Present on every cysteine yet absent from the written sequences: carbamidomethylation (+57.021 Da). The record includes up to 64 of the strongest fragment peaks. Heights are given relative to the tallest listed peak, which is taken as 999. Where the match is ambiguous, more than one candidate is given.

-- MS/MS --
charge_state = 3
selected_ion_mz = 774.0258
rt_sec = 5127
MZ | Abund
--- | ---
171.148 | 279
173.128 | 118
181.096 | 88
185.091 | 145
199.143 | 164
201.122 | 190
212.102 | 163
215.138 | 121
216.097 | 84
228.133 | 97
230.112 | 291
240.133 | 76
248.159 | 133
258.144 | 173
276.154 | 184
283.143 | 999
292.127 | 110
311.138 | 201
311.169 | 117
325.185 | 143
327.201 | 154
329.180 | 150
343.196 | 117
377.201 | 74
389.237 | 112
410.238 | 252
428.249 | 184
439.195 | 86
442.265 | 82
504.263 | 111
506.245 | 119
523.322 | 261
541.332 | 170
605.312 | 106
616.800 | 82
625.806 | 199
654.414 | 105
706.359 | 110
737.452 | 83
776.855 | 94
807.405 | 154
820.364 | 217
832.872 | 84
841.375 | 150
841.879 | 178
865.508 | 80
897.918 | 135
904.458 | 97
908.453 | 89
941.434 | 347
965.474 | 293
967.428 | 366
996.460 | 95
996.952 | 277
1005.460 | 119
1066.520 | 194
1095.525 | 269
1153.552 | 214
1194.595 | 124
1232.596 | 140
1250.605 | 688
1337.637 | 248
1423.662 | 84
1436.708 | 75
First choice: FYQSLEENDVKFNSDDIEK, probability 99%
PTMs: none; Molecular formula: C102H150N24O38; From protein: Mesencephalic astrocyte-derived neurotrophic factor (MANF, A0A671W811); Species: Sparus aurata; Measured neutral mass: 2319.056 Da
Marked peaks: 258.144 is y2-H2O; 276.154 is y2; 283.143 is a2; 311.138 is b2; 311.169 is int. QSL-H2O; 329.180 is int. QSL; 343.196 is int. DVK; 389.237 is y3; 439.195 is b3; 504.263 is y4; 776.855 is y13++; 820.364 is y7; 841.375 is y14++; 841.879 is y14++ 13C; 897.918 is y15++; 941.434 is y16++; 967.428 is y8; 996.460 is y17-H2O++; 996.952 is y17-NH3++; 1005.460 is y17++; 1095.525 is y9; 1194.595 is y10; 1423.662 is y12

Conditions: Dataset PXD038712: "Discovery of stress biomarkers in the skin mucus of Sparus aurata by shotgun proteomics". Sampled organism(s): Sparus aurata. Sample details: material: skin mucus; treatment: hypoxia. Digestion was done with trypsin. Instrument of acquisition: Q Exactive.